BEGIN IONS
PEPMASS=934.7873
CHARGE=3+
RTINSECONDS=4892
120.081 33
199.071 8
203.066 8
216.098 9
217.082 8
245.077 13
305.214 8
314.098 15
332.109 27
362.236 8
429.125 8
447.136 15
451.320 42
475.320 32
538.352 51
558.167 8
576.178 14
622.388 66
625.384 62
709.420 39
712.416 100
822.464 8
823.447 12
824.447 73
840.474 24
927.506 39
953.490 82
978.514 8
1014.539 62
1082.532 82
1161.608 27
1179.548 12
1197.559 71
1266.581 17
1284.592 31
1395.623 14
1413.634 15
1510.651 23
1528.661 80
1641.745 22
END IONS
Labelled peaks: imm F (120.08) | internal SE-H2O (199.07) | internal SD (203.07) | internal SQ (216.10) | internal SE (217.08) | internal DE (245.08) | cleaved tag (305.21) | internal SDE-H2O (314.10) | internal SDE (332.11) | b1 (362.24) | internal DSED (447.14) | y1 (451.32) | b2 (475.32) | y2 (538.35) | b3 (622.39) | y3 (625.38) | b4 (709.42) | y4 (712.42) | y5-H2O (822.46) | y5-NH3 (823.45) | b5 (824.45) | y5 (840.47) | y6 (927.51) | b6 (953.49) | y7 (1014.54) | b7 (1082.53) | y8 (1161.61) | b8-H2O (1179.55) | b8 (1197.56) | b9-H2O (1266.58) | b9 (1284.59) | b10-H2O (1395.62) | b10 (1413.63) | b11-H2O (1510.65) | b11 (1528.66) | b12 (1641.75)
Proposed sequence: (tmtpro)-GLFSDEEDSEDLFSSQSSSK(tmtpro)
Reliability: 99%
Formula: C107[13C]14H186N24[15N]4O47
Error: +0.9 ppm
Cleavages seen: 19 of 19
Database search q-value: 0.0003
Stretches of unproven order: none

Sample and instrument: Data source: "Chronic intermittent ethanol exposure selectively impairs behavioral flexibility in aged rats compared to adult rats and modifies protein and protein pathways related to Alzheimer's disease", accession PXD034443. Sample organism: Rattus norvegicus. Sample details: material: hippocampus; time: aged (70 weeks old at start); tmt mix: ethanol gavage and water gavage rats; fraction: 18. The digesting enzyme was trypsin. Instrument: Q Exactive HF.